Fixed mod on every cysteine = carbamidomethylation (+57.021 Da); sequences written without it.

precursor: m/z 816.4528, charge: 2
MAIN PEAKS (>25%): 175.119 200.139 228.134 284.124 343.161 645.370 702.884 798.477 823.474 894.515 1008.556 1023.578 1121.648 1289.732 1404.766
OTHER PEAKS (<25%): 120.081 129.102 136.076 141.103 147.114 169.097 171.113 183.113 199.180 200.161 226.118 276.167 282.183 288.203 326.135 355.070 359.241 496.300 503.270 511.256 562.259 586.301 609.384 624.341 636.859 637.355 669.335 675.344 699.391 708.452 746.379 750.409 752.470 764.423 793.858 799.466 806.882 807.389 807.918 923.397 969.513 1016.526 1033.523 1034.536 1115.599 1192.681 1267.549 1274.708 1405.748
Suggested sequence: NIDPALNADVLHALR (highly likely, 85%); or other (less likely, 15%)
Mods: none
Chemical formula: C71H118N22O22
Mass error: +7.3 ppm
Intensity explained: 64%
Backbone bonds with an ion: 13 of 14
Neutral mass: 1630.891 Da
Order not shown by the fragments: N1-I2
Assigned peaks: y1+ at 175.119, y2+ at 288.203, y3+ at 359.241, y4+ at 496.300, y5+ at 609.384, y6+ at 708.452, y7+ at 823.474, y8+ at 894.515, y9+ at 1008.556, y10+ at 1121.648, y11+ at 1192.681, y12+ at 1289.732, y12++ at 645.370, y13+ at 1404.766, y13++ at 702.884, b2+ at 228.134, b3+ at 343.161, b5+ at 511.256, b6+ at 624.341, y12-NH3++ at 636.859, b3-NH3+ at 326.135, a2+ at 200.139, internal PA-CO at 141.103, internal PA at 169.097, internal PAL at 282.183, internal DPA at 284.124, y12-NH3++ 13C at 637.355

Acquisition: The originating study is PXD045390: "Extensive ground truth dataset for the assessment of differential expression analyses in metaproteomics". The sample was digested using trypsin. The instrument in this experiment was Orbitrap Exploris 480; ions were fragmented by HCD.